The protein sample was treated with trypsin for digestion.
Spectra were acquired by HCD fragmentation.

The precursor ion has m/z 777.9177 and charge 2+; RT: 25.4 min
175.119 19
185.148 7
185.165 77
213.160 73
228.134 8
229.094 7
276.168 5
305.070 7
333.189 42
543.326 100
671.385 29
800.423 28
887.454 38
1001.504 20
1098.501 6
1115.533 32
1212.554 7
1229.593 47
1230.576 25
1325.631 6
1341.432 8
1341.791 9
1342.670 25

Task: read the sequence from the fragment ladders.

The neutral mass is 1553.821 Da for the 2+ precursor at m/z 777.9177.

From a start of water plus a proton (19.018), the y ions read from the C-terminal end:
y1 175.119: +156.101 = R
y2 276.168: +101.049 = T
y3 333.189: +57.021 = G
y5 543.326: +210.137 = a gap consistent with L/I + P
y6 671.385: +128.059 = Q
y7 800.423: +129.038 = E
y8 887.454: +87.031 = S
y9 1001.504: +114.050 = N
y10 1115.533: +114.029 = N
y11 1229.593: +114.060 = N
y12 1342.670: +113.077 = L/I
Final y -> MH+: 212.16 = a gap consistent with L/I + V

Partial sequence: {212.16}LNNNSEQ{210.137}GTR. L is written for L/I.

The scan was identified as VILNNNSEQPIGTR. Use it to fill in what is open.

The gap of 212.16 is VI, calculated 212.152.
The gap of 210.137 is PI, calculated 210.137.
The whole peptide comes to 1553.816 Da, against 1553.821 measured.

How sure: almost certain, 99%
Peak identities: 175.119: y1 | 185.165: a2 | 213.160: b2 | 228.134: LN internal | 229.094: NN internal | 276.168: y2 | 333.189: y3 | 543.326: y5 | 671.385: y6 | 800.423: y7 | 887.454: y8 | 1001.504: y9 | 1115.533: y10 | 1212.554: y11-NH3 | 1229.593: y11 | 1325.631: y12-NH3 | 1342.670: y12